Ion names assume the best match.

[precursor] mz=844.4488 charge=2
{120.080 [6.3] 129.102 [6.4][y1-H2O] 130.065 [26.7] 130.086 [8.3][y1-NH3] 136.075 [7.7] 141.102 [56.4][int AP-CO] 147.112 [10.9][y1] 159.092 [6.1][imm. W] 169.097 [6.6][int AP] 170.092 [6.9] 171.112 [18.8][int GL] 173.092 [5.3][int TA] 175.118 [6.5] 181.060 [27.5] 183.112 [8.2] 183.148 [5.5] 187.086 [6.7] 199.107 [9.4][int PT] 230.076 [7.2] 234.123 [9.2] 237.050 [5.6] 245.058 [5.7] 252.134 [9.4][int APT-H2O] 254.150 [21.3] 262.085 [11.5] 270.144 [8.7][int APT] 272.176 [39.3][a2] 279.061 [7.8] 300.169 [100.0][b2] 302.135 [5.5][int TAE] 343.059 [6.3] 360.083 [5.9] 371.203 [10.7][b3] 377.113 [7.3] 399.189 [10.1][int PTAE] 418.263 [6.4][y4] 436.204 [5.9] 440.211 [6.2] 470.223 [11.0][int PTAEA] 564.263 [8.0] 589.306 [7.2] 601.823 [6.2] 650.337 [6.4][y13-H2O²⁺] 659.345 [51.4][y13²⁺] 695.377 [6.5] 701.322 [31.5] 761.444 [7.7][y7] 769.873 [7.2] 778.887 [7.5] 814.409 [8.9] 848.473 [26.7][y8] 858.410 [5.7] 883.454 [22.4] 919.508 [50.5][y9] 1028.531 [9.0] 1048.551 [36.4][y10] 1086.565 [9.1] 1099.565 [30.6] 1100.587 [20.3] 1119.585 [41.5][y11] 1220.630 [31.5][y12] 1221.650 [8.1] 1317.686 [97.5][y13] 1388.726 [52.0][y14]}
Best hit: IWAPTAEASTELTGLK (99%)
Elemental formula: C76H122N18O25
Share of listed intensity explained: 65%
Bonds covered: 10 of 15
Residues whose order the peaks leave open: I1-W2, T10-L12, T13-L15

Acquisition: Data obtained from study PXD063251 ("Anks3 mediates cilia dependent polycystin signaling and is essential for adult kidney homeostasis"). Biological source: Mus musculus. Conditions of this sample: strain: Pkd1 flox/flox; Pax8rtTA; TetOCre; material: primary kidney cell culture; extract: anti-Anks3 immunoprecipitate, 75 kDa gel band. The proteins underwent trypsin digestion. Instrument: Q Exactive Plus.